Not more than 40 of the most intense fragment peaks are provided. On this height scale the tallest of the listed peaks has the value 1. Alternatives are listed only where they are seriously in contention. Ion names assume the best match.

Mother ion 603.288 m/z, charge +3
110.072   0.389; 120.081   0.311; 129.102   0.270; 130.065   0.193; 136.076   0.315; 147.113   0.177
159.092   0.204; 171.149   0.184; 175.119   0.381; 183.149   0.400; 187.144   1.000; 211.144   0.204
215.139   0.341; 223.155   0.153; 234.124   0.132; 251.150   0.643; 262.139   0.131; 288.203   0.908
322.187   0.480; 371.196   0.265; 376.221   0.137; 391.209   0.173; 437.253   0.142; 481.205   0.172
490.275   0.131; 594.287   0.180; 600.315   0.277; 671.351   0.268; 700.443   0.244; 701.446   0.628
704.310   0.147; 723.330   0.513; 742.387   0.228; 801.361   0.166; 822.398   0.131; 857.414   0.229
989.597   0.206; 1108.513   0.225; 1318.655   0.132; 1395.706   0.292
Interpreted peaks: 175.119: y1 +R; 437.253: y3 +YV; 600.315: y4 +Y; 671.351: y5 +A; 742.387: y6 +A; 857.414: y7 +D; 251.150: b2 +HL; 481.205: b4 +DD; 594.287: b5 +L; 723.330: b6 +E; 822.398: b7 +V; 223.155: a2; 110.072: imm H; 136.076: imm Y
Possible identities:
1) HLDDLEVEDAAYYVR, probability 0.99
Modified residues: none
Molecular formula: C80H118N20O28
Calculated mass: 1806.8424 Da
Explained intensity: 34%
Bonds covered: 11 of 14
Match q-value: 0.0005
Stretches of unproven order: H1-L2, Y13-V14

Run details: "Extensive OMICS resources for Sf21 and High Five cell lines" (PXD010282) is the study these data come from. Species listed for the study: Spodoptera frugiperda and Trichoplusia ni. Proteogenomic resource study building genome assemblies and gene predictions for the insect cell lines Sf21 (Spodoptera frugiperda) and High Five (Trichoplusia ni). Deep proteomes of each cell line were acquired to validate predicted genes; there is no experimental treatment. Sample details: strain: Sf21; material: cells; extract: tryptic peptides, high pH reversed-phase prefractionated; method: MaxQuant Andromeda peak list, HCD FTMS. Protein cleavage by trypsin. Charge deconvolution was applied to those fragments whose charge was readable.